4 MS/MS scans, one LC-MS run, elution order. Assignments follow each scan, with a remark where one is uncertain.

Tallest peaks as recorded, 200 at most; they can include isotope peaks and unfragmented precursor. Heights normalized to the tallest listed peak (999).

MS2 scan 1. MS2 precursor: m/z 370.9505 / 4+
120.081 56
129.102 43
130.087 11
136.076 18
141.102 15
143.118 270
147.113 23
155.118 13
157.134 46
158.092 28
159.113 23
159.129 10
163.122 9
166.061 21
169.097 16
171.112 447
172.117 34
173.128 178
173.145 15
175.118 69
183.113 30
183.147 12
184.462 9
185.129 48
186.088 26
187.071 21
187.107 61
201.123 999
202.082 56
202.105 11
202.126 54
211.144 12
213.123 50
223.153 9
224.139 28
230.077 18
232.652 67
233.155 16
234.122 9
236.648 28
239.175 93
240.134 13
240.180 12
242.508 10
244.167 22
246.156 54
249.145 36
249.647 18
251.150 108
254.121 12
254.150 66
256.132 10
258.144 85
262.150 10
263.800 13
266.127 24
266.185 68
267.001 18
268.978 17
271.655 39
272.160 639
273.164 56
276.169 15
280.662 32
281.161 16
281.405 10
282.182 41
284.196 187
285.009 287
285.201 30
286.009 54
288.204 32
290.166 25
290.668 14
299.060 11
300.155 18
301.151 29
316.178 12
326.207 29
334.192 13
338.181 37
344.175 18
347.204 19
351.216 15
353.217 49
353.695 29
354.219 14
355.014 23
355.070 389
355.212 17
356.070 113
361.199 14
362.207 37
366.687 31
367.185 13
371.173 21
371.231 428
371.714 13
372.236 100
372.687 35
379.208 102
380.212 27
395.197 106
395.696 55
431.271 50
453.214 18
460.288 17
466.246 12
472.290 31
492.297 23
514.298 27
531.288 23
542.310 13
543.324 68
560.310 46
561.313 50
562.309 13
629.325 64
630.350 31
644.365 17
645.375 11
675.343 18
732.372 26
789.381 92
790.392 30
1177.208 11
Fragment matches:
  175.118 y(1)
  246.156 y(2)
  431.271 y(3)
  560.310 y(4)
  280.662 y(4)^2+
  675.343 y(5)
  338.181 y(5)^2+
  732.372 y(6)
  366.687 y(6)^2+
  789.381 y(7)
  395.197 y(7)^2+
  263.800 y(7)^3+
  251.150 b(2)
  379.208 b(3)
  492.297 b(4)
  290.166 b(5)^2+
  158.092 y(1)-NH3
  542.310 y(4)-H2O
  271.655 y(4)-H2O^2+
  361.199 b(3)-H2O
  561.313 b(5)-H2O
  562.309 b(5)-NH3
  223.153 a(2)
  351.216 a(3)
  281.161 y(4)^2+ 13C
  290.668 b(5)^2+ 13C
  380.212 b(3) 13C
  395.696 y(7)^2+ 13C
Likeliest peptide: IHQISLGGDEK(cam)AR (prob. 75%)

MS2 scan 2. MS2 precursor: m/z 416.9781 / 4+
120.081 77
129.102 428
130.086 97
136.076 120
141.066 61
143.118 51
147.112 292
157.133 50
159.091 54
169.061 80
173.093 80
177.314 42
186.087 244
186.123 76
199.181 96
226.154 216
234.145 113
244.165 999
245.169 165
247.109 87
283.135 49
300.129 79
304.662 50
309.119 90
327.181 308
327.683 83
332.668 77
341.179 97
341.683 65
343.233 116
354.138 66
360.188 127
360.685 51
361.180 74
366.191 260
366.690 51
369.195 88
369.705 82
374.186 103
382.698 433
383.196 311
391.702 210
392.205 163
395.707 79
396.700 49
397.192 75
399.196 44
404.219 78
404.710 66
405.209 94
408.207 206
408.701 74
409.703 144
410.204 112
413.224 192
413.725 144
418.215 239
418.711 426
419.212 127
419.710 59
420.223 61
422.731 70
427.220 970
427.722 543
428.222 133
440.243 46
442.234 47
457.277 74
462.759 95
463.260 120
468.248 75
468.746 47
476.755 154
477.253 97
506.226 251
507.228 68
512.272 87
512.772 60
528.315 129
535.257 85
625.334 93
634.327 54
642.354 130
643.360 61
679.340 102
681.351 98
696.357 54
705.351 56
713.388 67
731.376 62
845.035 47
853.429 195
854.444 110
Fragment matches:
  147.112 y(1)
  244.165 y(2)
  343.233 y(3)
  457.277 y(4)
  528.315 y(5)
  642.354 y(6)
  713.388 y(7)
  681.351 b(6)
  341.179 b(6)^2+
  391.702 b(7)^2+
  853.429 b(8)
  427.220 b(8)^2+
  476.755 b(9)^2+
  512.272 b(10)^2+
  129.102 y(1)-H2O
  130.086 y(1)-NH3
  226.154 y(2)-H2O
  440.243 y(4)-NH3
  625.334 y(6)-NH3
  283.135 b(5)-NH3^2+
  332.668 b(6)-NH3^2+
  382.698 b(7)-H2O^2+
  418.711 b(8)-NH3^2+
  173.093 internal TA
  186.087 internal AN
  300.129 internal NAN
  399.196 internal NANV
  245.169 y(2) 13C
  341.683 b(6)^2+ 13C
  383.196 b(7)-H2O^2+ 13C
  392.205 b(7)^2+ 13C
  419.212 b(8)-NH3^2+ 13C
  419.710 b(8)-NH3^2+ 13C2
  427.722 b(8)^2+ 13C
  428.222 b(8)^2+ 13C2
  477.253 b(9)^2+ 13C
  512.772 b(10)^2+ 13C
  643.360 y(6) 13C
Likeliest peptide: HGAK(cam)MVTAVANANVPK (prob. 25%); (cam)-HGAKMVTAVANANVPK (prob. 25%); H(cam)GAKMVTAVANANVPK (prob. 15%)

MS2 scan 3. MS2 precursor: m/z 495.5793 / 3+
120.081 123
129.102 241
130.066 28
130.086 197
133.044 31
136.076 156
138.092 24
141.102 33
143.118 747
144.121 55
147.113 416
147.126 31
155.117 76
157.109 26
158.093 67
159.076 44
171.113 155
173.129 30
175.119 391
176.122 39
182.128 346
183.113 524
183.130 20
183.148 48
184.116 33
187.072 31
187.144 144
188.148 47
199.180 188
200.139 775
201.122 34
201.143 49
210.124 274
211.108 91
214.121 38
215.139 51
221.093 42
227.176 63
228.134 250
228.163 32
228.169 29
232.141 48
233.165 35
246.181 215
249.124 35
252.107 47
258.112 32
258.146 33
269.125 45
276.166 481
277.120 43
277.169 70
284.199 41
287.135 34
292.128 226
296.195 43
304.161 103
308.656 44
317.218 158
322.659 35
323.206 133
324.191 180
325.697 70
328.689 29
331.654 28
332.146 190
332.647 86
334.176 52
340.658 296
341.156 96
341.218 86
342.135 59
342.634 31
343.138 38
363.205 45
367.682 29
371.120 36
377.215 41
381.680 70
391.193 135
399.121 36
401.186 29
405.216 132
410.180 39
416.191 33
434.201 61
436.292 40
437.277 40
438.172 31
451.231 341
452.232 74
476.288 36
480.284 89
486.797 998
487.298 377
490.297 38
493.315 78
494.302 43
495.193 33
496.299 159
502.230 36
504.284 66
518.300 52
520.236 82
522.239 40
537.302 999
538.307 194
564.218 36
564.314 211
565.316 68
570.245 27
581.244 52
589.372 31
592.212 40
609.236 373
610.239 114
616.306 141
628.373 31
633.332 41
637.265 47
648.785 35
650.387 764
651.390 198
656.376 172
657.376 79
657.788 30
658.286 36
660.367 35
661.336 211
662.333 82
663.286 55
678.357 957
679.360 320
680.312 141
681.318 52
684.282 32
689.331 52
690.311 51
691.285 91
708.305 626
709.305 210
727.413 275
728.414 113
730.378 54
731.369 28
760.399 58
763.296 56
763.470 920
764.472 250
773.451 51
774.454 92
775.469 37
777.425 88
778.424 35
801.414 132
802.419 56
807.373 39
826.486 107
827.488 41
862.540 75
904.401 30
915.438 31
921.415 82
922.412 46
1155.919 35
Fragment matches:
  175.119 y(1)
  304.161 y(2)
  451.231 y(3)
  564.314 y(4)
  678.357 y(5)
  777.425 y(6)
  187.072 b(2)
  438.172 b(4)
  609.236 b(6)
  708.305 b(7)
  807.373 b(8)
  921.415 b(9)
  157.109 y(1)-H2O
  158.093 y(1)-NH3
  287.135 y(2)-NH3
  434.201 y(3)-NH3
  661.336 y(5)-NH3
  760.399 y(6)-NH3
  592.212 b(6)-NH3
  691.285 b(7)-NH3
  159.076 a(2)
  410.180 a(4)
  581.244 a(6)
  680.312 a(7)
  120.081 imm. F
  176.122 y(1) 13C
  452.232 y(3) 13C
  565.316 y(4) 13C
  610.239 b(6) 13C
  679.360 y(5) 13C
  681.318 a(7) 13C
  709.305 b(7) 13C
  778.424 y(6) 13C
  922.412 b(9) 13C
Likeliest peptide: ADNHGNVVNLFER (prob. 99%)
Elemental formula: C63H97N21O21
Mass error: -0.5 ppm
Taxon: Legionella pneumophila

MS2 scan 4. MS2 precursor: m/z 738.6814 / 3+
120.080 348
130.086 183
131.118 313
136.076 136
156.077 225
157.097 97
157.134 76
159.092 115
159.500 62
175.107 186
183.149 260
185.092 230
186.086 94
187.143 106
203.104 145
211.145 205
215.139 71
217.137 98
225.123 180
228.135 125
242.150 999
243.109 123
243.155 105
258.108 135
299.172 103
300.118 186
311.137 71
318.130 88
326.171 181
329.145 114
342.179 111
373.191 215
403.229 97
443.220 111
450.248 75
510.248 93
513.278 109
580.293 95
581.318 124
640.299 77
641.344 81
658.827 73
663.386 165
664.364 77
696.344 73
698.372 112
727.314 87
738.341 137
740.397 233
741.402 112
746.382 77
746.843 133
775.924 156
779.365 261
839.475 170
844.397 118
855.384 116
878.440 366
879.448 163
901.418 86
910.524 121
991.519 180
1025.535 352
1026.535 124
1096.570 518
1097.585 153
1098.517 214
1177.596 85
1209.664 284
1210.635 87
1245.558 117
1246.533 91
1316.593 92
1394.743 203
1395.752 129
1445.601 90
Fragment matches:
  156.077 y(1)
  243.109 y(2)
  443.220 y(4)
  580.293 y(5)
  727.314 y(6)
  855.384 y(7)
  1245.558 y(10)
  1316.593 y(11)
  1445.601 y(12)
  203.104 b(2)
  318.130 b(3)
  641.344 b(6)
  185.092 b(2)-H2O
  300.118 b(3)-H2O
  510.248 b(5)-H2O
  175.107 a(2)
  311.137 internal QEA-H2O
  326.171 internal DPL
  329.145 internal QEA
  120.080 imm. F
  159.092 imm. W
Likeliest peptide: TTDPLLQEAFGWQM(ox)HLSSH (prob. 98%)
Elemental formula: C98H144N26O31S
Mass error: +0.5 ppm
Taxon: Legionella pneumophila

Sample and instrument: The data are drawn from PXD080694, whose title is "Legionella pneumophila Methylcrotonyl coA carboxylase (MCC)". Organisms in this study: Legionella pneumophila subsp. pneumophila and Legionella pneumophila subsp. pneumophila str. Philadelphia 1. StrepXT affinity purification, SDS-PAGE, gel band excision, digestion, LC-MS/MS on Orbitrap Exploris 240. Conditions of this sample: strain: Philadelphia 1 (ATCC 33152); extract: StrepXT affinity purification, SDS-PAGE gel band. The enzyme used for digestion was trypsin. Measured on Orbitrap Exploris 240.